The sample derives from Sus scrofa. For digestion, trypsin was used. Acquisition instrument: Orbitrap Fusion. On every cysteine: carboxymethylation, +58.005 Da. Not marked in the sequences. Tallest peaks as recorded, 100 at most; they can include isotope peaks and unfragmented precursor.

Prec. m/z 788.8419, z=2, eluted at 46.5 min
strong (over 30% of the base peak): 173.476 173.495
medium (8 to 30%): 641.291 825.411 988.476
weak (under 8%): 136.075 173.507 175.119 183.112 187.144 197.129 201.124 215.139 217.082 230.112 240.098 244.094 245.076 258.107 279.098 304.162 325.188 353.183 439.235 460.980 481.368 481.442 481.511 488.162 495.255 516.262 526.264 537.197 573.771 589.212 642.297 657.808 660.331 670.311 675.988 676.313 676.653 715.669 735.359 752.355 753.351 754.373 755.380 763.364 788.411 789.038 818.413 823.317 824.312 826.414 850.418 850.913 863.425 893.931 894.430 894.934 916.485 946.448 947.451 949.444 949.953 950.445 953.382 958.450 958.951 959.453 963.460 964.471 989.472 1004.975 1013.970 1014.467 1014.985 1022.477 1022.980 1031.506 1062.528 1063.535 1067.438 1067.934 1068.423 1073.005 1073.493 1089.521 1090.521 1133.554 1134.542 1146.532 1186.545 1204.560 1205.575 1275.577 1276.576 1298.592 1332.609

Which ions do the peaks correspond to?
[(175.119, "y(1) +R"), (439.235, "y(3) +YT"), (526.264, "y(4) +S"), (641.291, "y(5) +N(deam)"), (754.373, "y(6) +I"), (825.411, "y(7) +A"), (988.476, "y(8) +Y"), (1089.521, "y(9) +T"), (1204.560, "y(10) +D"), (1332.609, "y(11) +Q"), (245.076, "b(2) +DE"), (488.162, "b(4) +QD"), (589.212, "b(5) +T"), (823.317, "b(7) +YA"), (1186.545, "y(10)-H2O"), (657.808, "y(11)-H2O 2+"), (217.082, "a(2)"), (136.075, "Imm-Y"), (642.297, "y(5) isotope"), (755.380, "y(6) isotope"), (826.414, "y(7) isotope"), (989.472, "y(8) isotope"), (1090.521, "y(9) isotope")]

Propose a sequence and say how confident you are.
DEQDTYAIN(deam)SYTR, 0.99

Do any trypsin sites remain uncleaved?
Count: 0.

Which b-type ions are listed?
b2, b4, b5 and b7.

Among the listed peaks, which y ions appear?
y1, y3, y4, y5, y6, y7, y8, y9, y10 and y11.